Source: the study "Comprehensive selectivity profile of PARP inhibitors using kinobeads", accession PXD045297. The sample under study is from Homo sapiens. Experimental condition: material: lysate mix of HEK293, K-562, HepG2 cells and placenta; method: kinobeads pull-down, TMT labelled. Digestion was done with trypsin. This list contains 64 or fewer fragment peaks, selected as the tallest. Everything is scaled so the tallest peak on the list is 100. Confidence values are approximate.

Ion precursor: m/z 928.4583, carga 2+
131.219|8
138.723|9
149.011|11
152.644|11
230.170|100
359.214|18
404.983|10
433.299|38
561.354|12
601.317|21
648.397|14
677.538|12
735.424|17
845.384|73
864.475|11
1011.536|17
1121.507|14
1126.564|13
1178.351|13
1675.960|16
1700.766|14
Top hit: (tmt)-EGGQEDFESSGAGK(tmt) [firm]
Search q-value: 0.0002
Protein match: Keratin, type I cytoskeletal 9 (KRT9, P35527)
Position in protein: 459-472
Protein's organism: Homo sapiens
Measured neutral mass: 1854.902 Da
Termini: one end was not made by the enzyme
Identified fragments:
- y2, 433.299
- y4, 561.354
- y5, 648.397
- y6, 735.424
- y7, 864.475
- y8, 1011.536
- y9, 1126.564
- b1, 359.214
- b4, 601.317
- b6, 845.384
- b8, 1121.507
- tag ion, 230.170